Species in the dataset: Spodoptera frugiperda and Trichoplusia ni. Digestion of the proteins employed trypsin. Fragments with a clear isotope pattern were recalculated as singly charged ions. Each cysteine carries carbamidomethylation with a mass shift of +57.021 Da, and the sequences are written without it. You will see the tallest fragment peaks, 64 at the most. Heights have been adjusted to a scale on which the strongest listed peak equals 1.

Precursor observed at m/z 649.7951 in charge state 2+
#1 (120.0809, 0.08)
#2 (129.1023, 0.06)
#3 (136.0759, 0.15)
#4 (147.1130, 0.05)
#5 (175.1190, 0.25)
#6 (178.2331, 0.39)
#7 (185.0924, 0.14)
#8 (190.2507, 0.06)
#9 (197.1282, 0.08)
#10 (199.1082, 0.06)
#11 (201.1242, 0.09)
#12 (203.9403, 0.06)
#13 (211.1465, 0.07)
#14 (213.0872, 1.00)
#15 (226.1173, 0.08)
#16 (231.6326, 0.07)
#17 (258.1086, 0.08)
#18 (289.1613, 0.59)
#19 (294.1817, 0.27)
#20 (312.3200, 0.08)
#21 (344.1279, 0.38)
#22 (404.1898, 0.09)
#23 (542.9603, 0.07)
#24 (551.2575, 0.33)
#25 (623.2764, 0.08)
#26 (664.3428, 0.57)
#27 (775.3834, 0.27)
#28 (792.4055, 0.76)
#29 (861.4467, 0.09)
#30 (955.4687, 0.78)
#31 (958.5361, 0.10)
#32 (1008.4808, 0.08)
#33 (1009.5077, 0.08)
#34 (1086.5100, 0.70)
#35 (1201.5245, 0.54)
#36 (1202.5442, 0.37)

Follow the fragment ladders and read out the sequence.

The precursor ion at m/z 649.7951 carries charge 2+, so its neutral mass is 1297.576 Da.

y series, read from the C-terminus, starting from water plus a proton (19.018):
y1 175.1190: +156.1012 = R
y2 289.1613: +114.0423 = N
y3 404.1898: +115.0285 = D
y4 551.2575: +147.0677 = F
y5 664.3428: +113.0853 = L/I
y6 792.4055: +128.0627 = Q
y7 955.4687: +163.0632 = Y
y8 1086.5100: +131.0413 = M
y9 1201.5245: +115.0145 = D
Between the last y ion and the whole peptide (MH+): 97.06 = P

b-ion series, N-terminus onward, starting at 1.007 (a proton):
b2 213.0872: +212.0799 = a gap, perhaps D + P
b3 344.1279: +131.0407 = M

PDMYQLFDNR is the matched peptide, and its calculated mass is 1297.576 Da. Telling L from I takes more than these masses.

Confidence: 0.99
Annotated peaks:
y1 175.1190
y2 289.1613
y3 404.1898
y4 551.2575
y5 664.3428
y6 792.4055
y7 955.4687
y8 1086.5100
y9 1201.5245
b2 213.0872
b3 344.1279
a2 185.0924
imm(F) 120.0809
imm(Y) 136.0759